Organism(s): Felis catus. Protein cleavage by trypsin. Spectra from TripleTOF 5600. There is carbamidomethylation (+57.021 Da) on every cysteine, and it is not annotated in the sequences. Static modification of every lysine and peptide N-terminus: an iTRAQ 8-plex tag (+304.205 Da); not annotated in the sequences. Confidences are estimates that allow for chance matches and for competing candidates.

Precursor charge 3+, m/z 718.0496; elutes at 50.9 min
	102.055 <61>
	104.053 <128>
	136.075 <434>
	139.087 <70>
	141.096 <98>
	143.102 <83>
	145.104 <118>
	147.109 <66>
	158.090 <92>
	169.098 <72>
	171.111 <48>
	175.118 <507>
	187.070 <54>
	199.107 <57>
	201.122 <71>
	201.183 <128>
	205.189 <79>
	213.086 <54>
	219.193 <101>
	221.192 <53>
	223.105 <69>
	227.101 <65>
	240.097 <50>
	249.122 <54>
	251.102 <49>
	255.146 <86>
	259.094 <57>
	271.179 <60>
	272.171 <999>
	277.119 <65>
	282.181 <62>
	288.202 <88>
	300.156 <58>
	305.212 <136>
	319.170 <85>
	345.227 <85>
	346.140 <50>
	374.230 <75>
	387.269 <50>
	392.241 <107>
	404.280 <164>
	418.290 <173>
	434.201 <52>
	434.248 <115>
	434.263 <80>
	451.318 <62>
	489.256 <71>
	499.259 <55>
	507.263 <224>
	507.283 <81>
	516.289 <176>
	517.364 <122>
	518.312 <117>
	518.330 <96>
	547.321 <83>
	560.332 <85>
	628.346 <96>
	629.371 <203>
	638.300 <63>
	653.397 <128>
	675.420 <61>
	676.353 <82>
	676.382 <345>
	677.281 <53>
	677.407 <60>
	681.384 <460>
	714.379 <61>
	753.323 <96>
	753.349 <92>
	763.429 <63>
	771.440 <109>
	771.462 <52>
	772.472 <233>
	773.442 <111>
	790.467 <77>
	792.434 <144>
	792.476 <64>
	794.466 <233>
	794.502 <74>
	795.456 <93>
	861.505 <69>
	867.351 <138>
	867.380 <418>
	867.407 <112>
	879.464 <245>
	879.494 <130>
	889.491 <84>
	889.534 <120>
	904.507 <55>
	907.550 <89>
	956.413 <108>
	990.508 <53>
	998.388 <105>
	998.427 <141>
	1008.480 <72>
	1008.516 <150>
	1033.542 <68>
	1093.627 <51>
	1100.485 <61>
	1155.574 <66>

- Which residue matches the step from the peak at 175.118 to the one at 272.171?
  The gap is 97.053, which matches proline (P), residue mass 97.053.

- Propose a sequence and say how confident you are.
  VGGYILGEFGNLIAGDPR
Conf.: 90%

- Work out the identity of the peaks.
  272.171 [y2] | 175.118 [y1] | 681.384 [b4] | 136.075 [Imm-Y] | 794.466 [b5] | 404.280 [b1] | 305.212 [cleaved tag] | 889.534 [b6-H2O] | 628.346 [y6] | 518.330 [b3] | 158.090 [y1-NH3] | 907.550 [b6] | 255.146 [y2-NH3] | 102.055 [Imm-E] | 300.156 [int LGE] | 1093.627 [b8]